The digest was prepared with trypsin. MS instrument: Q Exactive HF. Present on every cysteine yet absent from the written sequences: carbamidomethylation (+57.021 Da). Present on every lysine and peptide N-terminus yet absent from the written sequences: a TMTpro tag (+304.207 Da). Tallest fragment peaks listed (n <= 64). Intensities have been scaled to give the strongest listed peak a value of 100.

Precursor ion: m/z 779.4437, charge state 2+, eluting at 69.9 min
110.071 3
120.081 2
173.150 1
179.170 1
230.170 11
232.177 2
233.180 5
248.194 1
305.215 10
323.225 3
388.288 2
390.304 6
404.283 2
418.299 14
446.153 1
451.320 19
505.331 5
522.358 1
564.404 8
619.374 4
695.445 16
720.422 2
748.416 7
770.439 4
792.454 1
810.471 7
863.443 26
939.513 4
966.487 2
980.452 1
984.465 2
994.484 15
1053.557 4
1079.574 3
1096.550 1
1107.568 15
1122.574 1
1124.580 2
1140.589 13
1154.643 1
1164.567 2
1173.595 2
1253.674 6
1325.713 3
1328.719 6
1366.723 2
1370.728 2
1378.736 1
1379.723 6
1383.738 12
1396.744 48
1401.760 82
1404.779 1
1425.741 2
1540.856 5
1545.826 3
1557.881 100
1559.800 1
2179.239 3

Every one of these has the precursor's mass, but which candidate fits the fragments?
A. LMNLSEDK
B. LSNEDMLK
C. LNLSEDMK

Answer: B
The matched b and y ions number 4 for A, 14 for B and 4 for C.

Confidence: 0.99
Peaks accounted for: 305.215 tag ion | 390.304 a1 | 418.299 b1 | 446.153 SNED internal | 451.320 y1 | 505.331 b2 | 564.404 y2 | 619.374 b3 | 695.445 y3 | 720.422 a4 | 748.416 b4 | 770.439 parent-18(2+) | 792.454 y4-18 | 810.471 y4 | 863.443 b5 | 939.513 y5 | 966.487 a6 | 994.484 b6 | 1053.557 y6 | 1079.574 a7 | 1107.568 b7 | 1122.574 y7-18 | 1140.589 y7 | 1557.881 parent